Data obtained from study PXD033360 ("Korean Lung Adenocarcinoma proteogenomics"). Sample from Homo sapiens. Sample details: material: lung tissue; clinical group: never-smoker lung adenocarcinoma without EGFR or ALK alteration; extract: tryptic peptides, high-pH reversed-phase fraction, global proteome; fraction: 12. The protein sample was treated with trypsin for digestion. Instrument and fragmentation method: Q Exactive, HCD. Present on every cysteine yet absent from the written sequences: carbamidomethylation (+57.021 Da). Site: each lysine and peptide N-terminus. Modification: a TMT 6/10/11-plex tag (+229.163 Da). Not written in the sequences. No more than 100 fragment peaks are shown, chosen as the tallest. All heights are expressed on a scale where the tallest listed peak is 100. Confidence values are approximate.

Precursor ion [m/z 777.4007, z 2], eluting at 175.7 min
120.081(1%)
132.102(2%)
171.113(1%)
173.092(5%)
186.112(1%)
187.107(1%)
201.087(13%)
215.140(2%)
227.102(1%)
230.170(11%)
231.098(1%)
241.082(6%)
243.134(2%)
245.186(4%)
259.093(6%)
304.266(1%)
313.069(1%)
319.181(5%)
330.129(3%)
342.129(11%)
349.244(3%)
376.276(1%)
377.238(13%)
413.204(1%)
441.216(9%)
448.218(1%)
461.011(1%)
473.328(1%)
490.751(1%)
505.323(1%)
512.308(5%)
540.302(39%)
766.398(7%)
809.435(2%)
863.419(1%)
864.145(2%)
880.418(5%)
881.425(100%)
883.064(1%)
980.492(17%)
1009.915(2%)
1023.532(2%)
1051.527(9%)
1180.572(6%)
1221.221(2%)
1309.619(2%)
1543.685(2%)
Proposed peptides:
  FYPEDVAEELI (firm)
Mods: only the fixed ones | Elemental formula: C70[13C]4H109N12[15N]O23 | Mass error: +0.3 ppm | From protein: Ezrin (EZR, P15311) | Taxon: Homo sapiens | Measured neutral mass: 1552.787 Da | Specificity: one end was not made by the enzyme | Order taken from the database: P3-E4
Peak labels: 120.081 = Imm-F, 132.102 = y1, 171.113 = int(VA), 173.092 = int(AE-CO), 201.087 = int(AE), 215.140 = int(EL-CO), 227.102 = int(PE), 230.170 = intact tag, 231.098 = int(EE-CO), 241.082 = int(EE-H2O), 243.134 = int(EL), 245.186 = y2, 259.093 = int(EE), 330.129 = int(AEE), 342.129 = int(PED), 349.244 = a1, 377.238 = b1, 512.308 = a2, 540.302 = b2, 766.398 = b4, 863.419 = b5-H2O, 881.425 = b5, 980.492 = b6, 1023.532 = a7, 1051.527 = b7, 1180.572 = b8, 1309.619 = b9